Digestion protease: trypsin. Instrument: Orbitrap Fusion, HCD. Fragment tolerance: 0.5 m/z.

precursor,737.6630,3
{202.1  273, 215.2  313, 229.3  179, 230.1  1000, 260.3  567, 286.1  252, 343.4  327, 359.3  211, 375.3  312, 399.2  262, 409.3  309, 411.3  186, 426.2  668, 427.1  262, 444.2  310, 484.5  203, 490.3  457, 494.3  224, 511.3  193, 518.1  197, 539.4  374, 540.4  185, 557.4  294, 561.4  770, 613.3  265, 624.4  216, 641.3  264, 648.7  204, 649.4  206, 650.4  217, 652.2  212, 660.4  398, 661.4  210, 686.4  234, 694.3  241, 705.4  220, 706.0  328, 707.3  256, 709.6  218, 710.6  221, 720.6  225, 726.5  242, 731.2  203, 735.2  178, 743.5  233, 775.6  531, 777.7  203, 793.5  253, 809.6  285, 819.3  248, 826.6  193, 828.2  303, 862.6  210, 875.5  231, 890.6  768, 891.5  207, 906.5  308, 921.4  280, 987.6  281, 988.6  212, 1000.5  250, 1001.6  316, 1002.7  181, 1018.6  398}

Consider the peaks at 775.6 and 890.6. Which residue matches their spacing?
A difference of 115.0 is observed; it matches aspartate (D), residue mass 115.0.

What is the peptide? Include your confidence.
DNLTLWTSDM(+15.99)QDDVADDIK, probability 0.99

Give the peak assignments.
a2+ (202.1) | b2+ (230.1) | y2+ (260.3) | b3+ (343.4) | y3+ (375.3) | b4+ (444.2) | y4+ (490.3) | b5-H2O+ (539.4) | b5+ (557.4) | y5+ (561.4) | y6+ (660.4) | y13++ (735.2) | b6+ (743.5) | y7+ (775.6) | y14++ (828.2) | y8+ (890.6) | y8+ iso1 (891.5) | y9+ (1018.6)

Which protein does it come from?
14-3-3-like protein GF14 chi (GRF1, P42643), residues 234 to 252 (shared; other genes: 1).

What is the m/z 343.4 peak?
You are looking at b3+ at m/z 343.4, which corresponds to the first 3 residues (DNL), charge 1+.

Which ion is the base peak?
The peak at m/z 230.1 comes from b2+, that is, the first 2 residues (DN), charge 1+.

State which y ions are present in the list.
y2, y3, y4, y5, y6, y7, y8, y9, y13 and y14.